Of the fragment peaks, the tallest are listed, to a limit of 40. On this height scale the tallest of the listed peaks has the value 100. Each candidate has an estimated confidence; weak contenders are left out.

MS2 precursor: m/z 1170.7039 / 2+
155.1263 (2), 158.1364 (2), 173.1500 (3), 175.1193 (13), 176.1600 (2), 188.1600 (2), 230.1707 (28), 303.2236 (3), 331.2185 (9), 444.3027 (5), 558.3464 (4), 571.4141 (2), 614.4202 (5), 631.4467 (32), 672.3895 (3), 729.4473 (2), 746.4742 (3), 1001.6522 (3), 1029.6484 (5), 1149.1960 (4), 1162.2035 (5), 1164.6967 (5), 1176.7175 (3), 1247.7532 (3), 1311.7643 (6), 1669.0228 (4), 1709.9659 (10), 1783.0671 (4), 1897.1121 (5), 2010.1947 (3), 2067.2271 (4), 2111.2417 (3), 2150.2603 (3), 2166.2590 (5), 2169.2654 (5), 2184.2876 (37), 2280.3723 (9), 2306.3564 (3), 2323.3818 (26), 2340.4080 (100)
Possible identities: {"[TMT6plex]-TLNNK[TMT6plex]FASFIDK[TMT6plex]VR": "99%"}
Intensity explained: 71% | Bonds covered: 11 of 13 | Precursor neutral mass: 2339.393 Da | Residues whose order the peaks leave open: S8-I10
Interpreted peaks: 175.1193: y1 | 631.4467: y3 | 746.4742: y4 | 1164.6967: y8 | 1311.7643: y9 | 1669.0228: y10 | 1783.0671: y11 | 1897.1121: y12 | 2010.1947: y13 | 331.2185: b1 | 444.3027: b2 | 558.3464: b3 | 672.3895: b4 | 1029.6484: b5 | 1176.7175: b6 | 1247.7532: b7 | 1709.9659: b11 | 2067.2271: b12 | 614.4202: y3-NH3 | 729.4473: y4-NH3 | 303.2236: a1 | 1001.6522: a5 | 1162.2035: prec-NH3^2 | 2340.4080: prec | 230.1707: cleaved tag

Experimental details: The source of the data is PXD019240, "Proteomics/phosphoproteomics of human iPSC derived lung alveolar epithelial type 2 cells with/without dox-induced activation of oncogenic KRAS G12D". In terms of species, the sample is from Homo sapiens. Sample conditions: strain: iPSC line with NKX2-1 GFP and SFTPC tdTomato reporters; material: iPSC-derived alveolar epithelial type 2 cells; genotype: doxycycline-inducible KRAS G12D in AAVS1; extract: whole proteome; tmt mix: doxycycline vs vehicle. Peptides were produced with trypsin as the protease. The instrument used was Q Exactive HF-X. Fragment m/z values are singly charged equivalents where a charge could be assigned, and as recorded otherwise.